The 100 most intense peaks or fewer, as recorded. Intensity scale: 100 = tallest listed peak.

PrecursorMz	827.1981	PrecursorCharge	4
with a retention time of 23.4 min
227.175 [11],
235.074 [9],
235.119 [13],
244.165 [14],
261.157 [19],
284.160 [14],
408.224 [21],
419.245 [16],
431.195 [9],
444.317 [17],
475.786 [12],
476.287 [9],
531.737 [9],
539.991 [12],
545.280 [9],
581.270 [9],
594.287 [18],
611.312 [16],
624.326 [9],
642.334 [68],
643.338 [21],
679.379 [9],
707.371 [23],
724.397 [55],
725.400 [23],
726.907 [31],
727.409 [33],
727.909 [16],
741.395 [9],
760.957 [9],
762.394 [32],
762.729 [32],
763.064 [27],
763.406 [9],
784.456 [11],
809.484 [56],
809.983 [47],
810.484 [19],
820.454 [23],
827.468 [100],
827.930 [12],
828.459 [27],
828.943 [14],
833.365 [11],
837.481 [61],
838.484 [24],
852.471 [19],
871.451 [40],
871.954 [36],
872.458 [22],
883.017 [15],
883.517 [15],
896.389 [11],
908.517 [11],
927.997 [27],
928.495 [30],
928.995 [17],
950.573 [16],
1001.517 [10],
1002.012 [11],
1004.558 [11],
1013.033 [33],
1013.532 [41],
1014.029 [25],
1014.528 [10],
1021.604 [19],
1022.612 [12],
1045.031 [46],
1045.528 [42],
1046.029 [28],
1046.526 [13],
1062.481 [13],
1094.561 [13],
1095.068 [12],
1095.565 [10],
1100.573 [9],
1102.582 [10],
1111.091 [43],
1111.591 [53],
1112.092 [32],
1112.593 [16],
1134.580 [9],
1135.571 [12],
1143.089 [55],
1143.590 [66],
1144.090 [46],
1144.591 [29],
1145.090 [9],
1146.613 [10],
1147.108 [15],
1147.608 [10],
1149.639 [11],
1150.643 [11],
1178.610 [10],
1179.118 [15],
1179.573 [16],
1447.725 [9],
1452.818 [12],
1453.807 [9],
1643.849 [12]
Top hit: GPVTNAAILLAPVSM[Oxidation]LSSDFRPSLPLPHFNK
Confidence: very high
Calculated monoisotopic mass: 3304.7642 Da; Precursor error: -0.3 ppm; Explained intensity: 76%; Backbone bonds with an ion: 17 of 30; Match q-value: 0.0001; Source protein: WD repeat-containing protein 18 (WDR18, Q9BV38); Protein's organism: Homo sapiens; Precursor neutral mass: 3304.763 Da; Order taken from the database: G1-A7, S17-D19, F20-R21, P22-L24, P25-L26, N30-K31
Annotation: 261.157 (y2); 408.224 (y3); 545.280 (y4); 642.334 (y5); 852.471 (y7); 1149.639 (y10); 1452.818 (y12); 726.907 (y12^2); 871.451 (y15^2); 927.997 (y16^2); 1001.517 (y17^2); 1045.031 (y18^2); 1094.561 (y19^2); 1143.089 (y20^2); 762.394 (y20^3); 1178.610 (y21^2); 611.312 (b7); 724.397 (b8); 837.481 (b9); 950.573 (b10); 1021.604 (b11); 1013.033 (y18-CH4SO^2); 1111.091 (y20-CH4SO^2); 1134.580 (y20-NH3^2); 1146.613 (y21-CH4SO^2); 594.287 (b7-NH3); 707.371 (b8-NH3); 820.454 (b9-NH3); 809.484 (a9); 227.175 (internal-IL); 235.074 (internal-SM[Oxidation]); 235.119 (internal-PH); 284.160 (internal-PVS); 431.195 (internal-PVSM[Oxidation]); 643.338 (y5 isotope); 725.400 (b8 isotope); 727.409 (y12^2 isotope); 727.909 (y12^2 2nd isotope); 762.729 (y20^3 isotope); 763.064 (y20^3 2nd isotope); 810.484 (a9 isotope); 838.484 (b9 isotope); 871.954 (y15^2 isotope); 872.458 (y15^2 2nd isotope); 928.495 (y16^2 isotope); 928.995 (y16^2 2nd isotope); 1002.012 (y17^2 isotope); 1013.532 (y18-CH4SO^2 isotope); 1014.029 (y18-CH4SO^2 2nd isotope); 1014.528 (y18-CH4SO^2 3rd isotope); 1022.612 (b11 isotope); 1045.528 (y18^2 isotope); 1046.029 (y18^2 2nd isotope); 1046.526 (y18^2 3rd isotope); 1095.068 (y19^2 isotope); 1095.565 (y19^2 2nd isotope); 1111.591 (y20-CH4SO^2 isotope); 1112.092 (y20-CH4SO^2 2nd isotope); 1112.593 (y20-CH4SO^2 3rd isotope); 1143.590 (y20^2 isotope); 1144.090 (y20^2 2nd isotope); 1144.591 (y20^2 3rd isotope); 1147.108 (y21-CH4SO^2 isotope); 1147.608 (y21-CH4SO^2 2nd isotope); 1150.643 (y10 isotope); 1179.118 (y21^2 isotope)

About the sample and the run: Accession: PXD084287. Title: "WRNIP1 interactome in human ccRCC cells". Species sampled: Homo sapiens. Sample details: strain: 786-O; material: cell lysate immunoprecipitate; health: clear cell renal cell carcinoma; treatment: MG132; time: 6 h; extract: anti-WRNIP1 immunoprecipitation. Peptides were produced with trypsin as the protease. Run on Q Exactive HF, fragmented with HCD.